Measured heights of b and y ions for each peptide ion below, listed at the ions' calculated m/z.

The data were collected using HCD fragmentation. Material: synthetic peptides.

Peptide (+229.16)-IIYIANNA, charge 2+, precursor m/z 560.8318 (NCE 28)
```
732.4857 100 [b4];
619.4017 86 [b3];
803.5228 60 [b5];
917.5658 28 [b6];
456.3383 23 [b2];
204.0979 17 [y2];
318.1408 9 [y3];
343.2543 8 [b1];
389.1779 3 [y4]
```

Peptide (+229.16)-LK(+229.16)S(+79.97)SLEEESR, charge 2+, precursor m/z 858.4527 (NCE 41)
```
262.1510 100 [y2];
175.1190 66 [y1];
343.2543 37 [b1];
520.2361 22 [y4];
391.1936 19 [y3];
762.3629 7 [y6];
700.5121 6 [b2];
649.2787 5 [y5];
849.3948 5 [y7]
```

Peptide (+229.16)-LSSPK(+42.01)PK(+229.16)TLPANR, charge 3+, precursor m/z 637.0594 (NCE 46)
```
175.1190 100 [y1];
343.2543 96 [b1];
517.3184 91 [b3];
430.2863 88 [b2];
457.2518 88 [y4];
784.4766 39 [b5];
563.3507 28 [y8^2+];
1125.6942 25 [y8];
570.3358 22 [y5];
671.3835 22 [y6];
619.8973 19 [b7^2+];
670.4211 15 [b8^2+];
289.1619 13 [y2];
648.4035 12 [y9^2+];
696.9299 12 [y10^2+];
229.1295 11 [y4^2+];
360.1990 10 [y3];
1392.8524 7 [y10];
726.9631 5 [b9^2+];
740.4459 5 [y11^2+];
868.0295 4 [b12^2+]
```